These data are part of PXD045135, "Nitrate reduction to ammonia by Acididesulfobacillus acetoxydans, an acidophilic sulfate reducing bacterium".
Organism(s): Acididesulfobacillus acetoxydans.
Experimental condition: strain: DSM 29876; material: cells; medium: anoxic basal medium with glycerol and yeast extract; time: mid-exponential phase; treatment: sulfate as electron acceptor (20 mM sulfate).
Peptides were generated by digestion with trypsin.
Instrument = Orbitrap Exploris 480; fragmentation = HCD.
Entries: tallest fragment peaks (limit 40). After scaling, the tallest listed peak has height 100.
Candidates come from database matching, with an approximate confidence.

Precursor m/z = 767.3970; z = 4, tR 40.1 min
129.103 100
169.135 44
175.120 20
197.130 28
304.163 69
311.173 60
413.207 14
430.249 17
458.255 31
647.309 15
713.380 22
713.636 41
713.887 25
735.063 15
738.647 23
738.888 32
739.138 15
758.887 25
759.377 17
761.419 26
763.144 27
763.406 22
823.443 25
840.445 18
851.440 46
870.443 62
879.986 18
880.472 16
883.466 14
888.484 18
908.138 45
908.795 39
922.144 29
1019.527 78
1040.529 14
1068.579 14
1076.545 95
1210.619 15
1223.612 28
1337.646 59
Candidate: DTKLGPEEITRDIPNVGEDVLKDLDER
Confidence: 90%
Elemental formula: C130H216N36O49 | Error: +2.3 ppm | Backbone bonds with an ion: 12 of 26 | Protein match: DNA-directed RNA polymerase subunit beta (rpoB, A0A8S0VVU2) | Taxon: Acididesulfobacillus acetoxydans | Measured neutral mass: 3065.559 Da | Order taken from the database: P6-N15, V16-D19, L21-K22, D23-L24
Fragment matches: 304.163 is y2; 870.443 is y23+++; 311.173 is internal PNV; 851.440 is y22+++; 908.138 is y24+++; 713.636 is y25++++ isotope; 458.255 is b4; 1223.612 is b11-NH3; 763.144 is parent-NH3++++; 713.887 is y25++++ 2nd isotope; 738.647 is y26++++; 713.380 is y25++++; 175.120 is y1; 888.484 is y7; 840.445 is b15++; 647.309 is y5; 883.466 is b24+++; 1040.529 is b19++